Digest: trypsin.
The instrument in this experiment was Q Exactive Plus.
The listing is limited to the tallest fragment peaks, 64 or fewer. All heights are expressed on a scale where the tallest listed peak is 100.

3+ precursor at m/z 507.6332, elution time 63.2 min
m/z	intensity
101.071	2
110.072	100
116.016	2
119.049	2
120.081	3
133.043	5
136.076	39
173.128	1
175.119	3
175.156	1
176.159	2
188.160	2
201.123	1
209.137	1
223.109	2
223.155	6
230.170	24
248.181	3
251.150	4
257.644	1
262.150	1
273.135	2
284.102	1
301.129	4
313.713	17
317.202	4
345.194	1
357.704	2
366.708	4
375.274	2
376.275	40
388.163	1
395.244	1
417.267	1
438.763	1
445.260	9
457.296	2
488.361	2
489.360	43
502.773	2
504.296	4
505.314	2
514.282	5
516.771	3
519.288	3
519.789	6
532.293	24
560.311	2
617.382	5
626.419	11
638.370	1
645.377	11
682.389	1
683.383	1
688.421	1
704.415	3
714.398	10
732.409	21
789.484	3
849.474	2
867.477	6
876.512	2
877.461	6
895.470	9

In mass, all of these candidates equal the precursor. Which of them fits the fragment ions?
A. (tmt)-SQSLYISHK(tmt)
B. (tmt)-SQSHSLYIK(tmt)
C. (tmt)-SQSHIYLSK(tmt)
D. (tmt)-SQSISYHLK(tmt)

(tmt)-SQSISYHLK(tmt), listed as D.

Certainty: firm, 99%
What each peak is:
376.275 → y1
489.360 → y2
626.419 → y3
313.713 → y3++
789.484 → y4
395.244 → y4++
876.512 → y5
438.763 → y5++
317.202 → b1
445.260 → b2
532.293 → b3
645.377 → b4
732.409 → b5
895.470 → b6
516.771 → b7++
514.282 → b3-H2O
714.398 → b5-H2O
877.461 → b6-H2O
417.267 → a2
504.296 → a3
617.382 → a4
704.415 → a5
867.477 → a6
173.128 → SI-CO internal
201.123 → SI internal
223.155 → HL-CO internal
251.150 → HL internal
273.135 → YH-CO internal
301.129 → YH internal
388.163 → SYH internal
101.071 → Imm-Q
110.072 → Imm-H
136.076 → Imm-Y
230.170 → intact tag